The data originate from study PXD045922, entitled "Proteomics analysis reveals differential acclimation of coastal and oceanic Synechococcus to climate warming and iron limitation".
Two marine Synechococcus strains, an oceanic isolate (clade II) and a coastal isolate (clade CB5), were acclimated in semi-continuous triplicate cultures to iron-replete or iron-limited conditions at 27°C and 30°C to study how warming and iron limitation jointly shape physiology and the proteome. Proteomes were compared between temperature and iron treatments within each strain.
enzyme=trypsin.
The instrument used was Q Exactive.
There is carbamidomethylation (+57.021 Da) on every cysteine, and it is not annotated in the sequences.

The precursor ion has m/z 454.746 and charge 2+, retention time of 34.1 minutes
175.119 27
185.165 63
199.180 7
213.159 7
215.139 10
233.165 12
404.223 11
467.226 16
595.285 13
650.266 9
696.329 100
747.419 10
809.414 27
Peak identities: 175.119 is y1 +R, 467.226 is y3 +YE, 595.285 is y4 +Q, 696.329 is y5 +T, 809.414 is y6 +L, 213.159 is b2 +VL, 185.165 is a2, 215.139 is internal-LT
Best candidate: VLTQYER
Estimated confidence: 0.99
Other candidates: nothing close
Formula: C40H65N11O13
Calculated monoisotopic mass: 907.4763 Da
Explained intensity: 84%
Residues the ladder does not order: Y5-E6